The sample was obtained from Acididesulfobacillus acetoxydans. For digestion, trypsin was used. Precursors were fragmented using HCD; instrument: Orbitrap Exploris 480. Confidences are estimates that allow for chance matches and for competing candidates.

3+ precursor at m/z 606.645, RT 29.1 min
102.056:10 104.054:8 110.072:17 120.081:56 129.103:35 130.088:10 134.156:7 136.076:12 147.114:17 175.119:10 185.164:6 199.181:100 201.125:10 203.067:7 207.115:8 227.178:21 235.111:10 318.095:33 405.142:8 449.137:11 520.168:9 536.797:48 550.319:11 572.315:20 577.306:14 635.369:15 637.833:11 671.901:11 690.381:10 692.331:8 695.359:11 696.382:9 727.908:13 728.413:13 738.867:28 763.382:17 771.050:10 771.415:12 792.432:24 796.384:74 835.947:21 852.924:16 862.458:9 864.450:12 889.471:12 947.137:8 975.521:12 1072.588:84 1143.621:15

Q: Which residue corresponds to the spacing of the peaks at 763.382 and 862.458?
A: Measured gap 99.076 versus residue mass 99.068: a match to valine (V).

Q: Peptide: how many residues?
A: Number of residues: 16.

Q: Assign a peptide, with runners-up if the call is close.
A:
1. LLDSDMAPLVAREMEK, 99%

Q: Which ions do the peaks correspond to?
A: 147.11 y1, 692.33 y5, 763.38 y6, 862.46 y7, 975.52 y8, 1072.59 y9, 536.80 y9++, 1143.62 y10, 572.32 y10++, 637.83 y11++, 695.36 y12++, 738.87 y13++, 796.38 y14++, 852.92 y15++, 227.18 b2, 129.10 y1-H2O, 130.09 y1-NH3, 199.18 a2, 203.07 internal-DS, 318.10 internal-DSD, 449.14 internal-DSDM, 102.06 imm(E), 104.05 imm(M)

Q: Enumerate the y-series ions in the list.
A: y1, y5, y6, y7, y8, y9, y10, y11, y12, y13, y14 and y15.